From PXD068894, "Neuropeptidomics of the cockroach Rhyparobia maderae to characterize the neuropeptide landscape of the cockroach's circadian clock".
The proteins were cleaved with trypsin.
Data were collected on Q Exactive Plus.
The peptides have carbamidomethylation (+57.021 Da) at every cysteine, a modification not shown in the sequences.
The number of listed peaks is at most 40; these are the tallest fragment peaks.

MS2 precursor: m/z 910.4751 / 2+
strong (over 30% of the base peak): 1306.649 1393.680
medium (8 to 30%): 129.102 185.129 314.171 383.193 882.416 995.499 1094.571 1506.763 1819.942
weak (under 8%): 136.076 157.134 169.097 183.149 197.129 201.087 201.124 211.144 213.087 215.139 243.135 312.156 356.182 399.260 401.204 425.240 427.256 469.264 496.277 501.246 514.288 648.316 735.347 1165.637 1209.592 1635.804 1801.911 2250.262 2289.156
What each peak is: y3 at 501.246, y4 at 648.316, y5 at 735.347, y6 at 882.416, y7 at 995.499, y8 at 1094.571, y9 at 1209.592, y10 at 1306.649, y11 at 1393.680, y12 at 1506.763, y13 at 1635.804, b2 at 185.129, b3 at 314.171, b4 at 427.256, b5 at 514.288, b5-H2O at 496.277, a2 at 157.134, a4 at 399.260, int AQ(+0.98) at 201.087, int LS at 201.124, int PD at 213.087, int Q(+0.98)L-CO at 215.139, int Q(+0.98)L at 243.135, int PDV at 312.156, int AQ(+0.98)LS at 401.204, int PDVI at 425.240, imm(Y) at 136.076
Assignment: IAQ(+0.98)LSPDVIFSFYYR [99%]
Chemical formula: C88H126N18O24
Monoisotopic mass: 1818.9192 Da
Share of listed intensity explained: 84%
Cleavages seen: 11 of 14
Neutral mass: 1818.936 Da